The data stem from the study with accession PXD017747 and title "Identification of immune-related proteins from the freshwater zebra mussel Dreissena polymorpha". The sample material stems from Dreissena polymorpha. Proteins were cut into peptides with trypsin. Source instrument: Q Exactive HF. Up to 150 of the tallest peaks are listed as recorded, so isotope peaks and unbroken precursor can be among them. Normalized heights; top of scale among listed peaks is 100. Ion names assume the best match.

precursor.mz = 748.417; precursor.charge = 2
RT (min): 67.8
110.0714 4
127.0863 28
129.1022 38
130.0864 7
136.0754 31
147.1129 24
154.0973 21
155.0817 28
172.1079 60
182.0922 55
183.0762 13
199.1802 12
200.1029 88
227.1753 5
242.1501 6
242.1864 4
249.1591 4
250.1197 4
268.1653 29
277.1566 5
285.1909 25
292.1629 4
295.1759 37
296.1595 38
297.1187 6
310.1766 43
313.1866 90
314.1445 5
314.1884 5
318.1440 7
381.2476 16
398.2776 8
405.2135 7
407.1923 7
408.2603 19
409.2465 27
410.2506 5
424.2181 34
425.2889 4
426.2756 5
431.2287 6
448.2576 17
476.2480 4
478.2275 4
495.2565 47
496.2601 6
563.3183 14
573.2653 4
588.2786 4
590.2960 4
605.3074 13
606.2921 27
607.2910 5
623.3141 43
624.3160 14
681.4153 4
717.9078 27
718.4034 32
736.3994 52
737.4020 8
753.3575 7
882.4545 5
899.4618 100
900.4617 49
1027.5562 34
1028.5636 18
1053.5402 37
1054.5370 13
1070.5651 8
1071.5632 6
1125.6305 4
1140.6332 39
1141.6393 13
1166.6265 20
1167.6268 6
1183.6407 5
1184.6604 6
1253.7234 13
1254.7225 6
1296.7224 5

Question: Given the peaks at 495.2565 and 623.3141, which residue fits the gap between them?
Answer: The gap amounts to 128.0576; the matching residue is glutamine (Q) at residue mass 128.0586.

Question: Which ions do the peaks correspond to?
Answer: y1 = 147.1129; y2 = 310.1766; y3 = 424.2181; y4 = 495.2565; y5 = 623.3141; y6 = 736.3994; y7 = 899.4618; y8 = 1070.5651; y9 = 1183.6407; y10 = 1296.7224; b2 = 200.1029; b3 = 313.1866; b4 = 426.2756; y1-18 = 129.1022; y1-17 = 130.0864; y2-18 = 292.1629; y3-17 = 407.1923; y4-17 = 478.2275; y5-17 = 606.2921; y8-17 = 1053.5402; y9-17 = 1166.6265; b2-18 = 182.0922; b2-17 = 183.0762; b3-18 = 295.1759; b3-17 = 296.1595; b4-18 = 408.2603; b4-17 = 409.2465; a2 = 172.1079; a3 = 285.1909; a4 = 398.2776; internal-IL-28 = 199.1802; internal-IL = 227.1753; internal-IQ = 242.1501; internal-YI-28 = 249.1591; internal-YI = 277.1566; internal-QAN = 314.1445; internal-YIQ = 405.2135; internal-LK[Carbamyl]Y = 448.2576; internal-YIQA = 476.2480; immonium Y = 136.0754; b3 13C = 314.1884; b4-17 13C = 410.2506; y4 13C = 496.2601; y5-17 13C = 607.2910; y5 13C = 624.3160; y6 13C = 737.4020; y7 13C = 900.4617; y8-17 13C = 1054.5370; y8 13C = 1071.5632; y9-17 13C = 1167.6268

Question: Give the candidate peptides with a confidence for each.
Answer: QAILK[Carbamyl]YIQANYK (90%)

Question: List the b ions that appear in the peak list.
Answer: b2, b3 and b4.

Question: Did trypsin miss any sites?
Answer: No missed sites.

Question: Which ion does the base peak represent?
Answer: m/z 899.4618 represents y7, namely the last 7 residues (YIQANYK), charge 1+.

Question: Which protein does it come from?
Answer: H15 domain-containing protein (DPMN_191153, A0A9D3XZ11), residues 53 to 64; number of other genes with the same peptide: 4.